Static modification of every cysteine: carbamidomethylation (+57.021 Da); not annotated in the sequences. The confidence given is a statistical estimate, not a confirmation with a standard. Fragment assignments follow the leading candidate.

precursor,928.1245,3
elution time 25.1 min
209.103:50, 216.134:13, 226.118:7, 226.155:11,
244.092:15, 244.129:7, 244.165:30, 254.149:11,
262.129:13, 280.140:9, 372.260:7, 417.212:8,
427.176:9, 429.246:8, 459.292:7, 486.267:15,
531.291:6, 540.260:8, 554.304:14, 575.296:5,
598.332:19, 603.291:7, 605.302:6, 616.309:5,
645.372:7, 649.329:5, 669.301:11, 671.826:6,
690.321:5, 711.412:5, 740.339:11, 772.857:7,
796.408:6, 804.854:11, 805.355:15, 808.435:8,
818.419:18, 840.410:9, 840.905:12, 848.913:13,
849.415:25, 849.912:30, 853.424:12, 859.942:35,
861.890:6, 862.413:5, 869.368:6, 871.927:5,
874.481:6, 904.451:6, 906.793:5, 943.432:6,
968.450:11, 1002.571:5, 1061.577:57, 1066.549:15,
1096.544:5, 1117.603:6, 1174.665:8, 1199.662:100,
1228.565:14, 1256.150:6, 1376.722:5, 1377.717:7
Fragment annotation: {"y2+": 244.165, "y3+": 372.260, "y4+": 459.292, "y5+": 645.372, "y6+": 808.435, "y9+": 1061.577, "y9++": 531.291, "y10+": 1174.665, "y12+": 1376.722, "b2+": 209.103, "b3+": 280.140, "b4+": 427.176, "b5+": 540.260, "b6+": 669.301, "b7+": 740.339, "b8+": 853.424, "b9+": 968.450, "b10+": 1096.544, "b14++": 804.854, "y2-H2O+": 226.155, "b3-H2O+": 262.129, "b6-CH4SO+": 605.302, "b9-CH4SO+": 904.451, "parent-CH4SO+++": 906.793, "internal PGV": 254.149, "internal PGVY": 417.212, "internal PGVYW": 603.291, "internal PGVYWS": 690.321, "b14++ iso1": 805.355, "y12+ iso1": 1377.717}
Proposed peptide: HAAM(ox)LEALDKYM(ox)SDIPGVYWSKPK
Estimated probability: 99%
Modifications: oxidation on M4 and oxidation on M12
Calculated mass: 2781.3506 Da
Precursor error: +0.4 ppm
Cleavages seen: 17 of 23
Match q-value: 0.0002
Protein: Aminotransferase, class I (COPRO5265_0556, B5Y814)
Position in protein: 308-331
Measured neutral mass: 2781.352 Da

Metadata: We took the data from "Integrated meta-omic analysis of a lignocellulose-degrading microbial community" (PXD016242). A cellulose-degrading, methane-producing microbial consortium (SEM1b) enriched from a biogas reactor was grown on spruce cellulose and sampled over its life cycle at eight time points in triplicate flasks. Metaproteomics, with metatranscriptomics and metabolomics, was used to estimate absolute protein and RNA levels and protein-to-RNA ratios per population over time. The protein sample was treated with trypsin for digestion. Spectra were acquired by HCD fragmentation; the instrument was Q Exactive.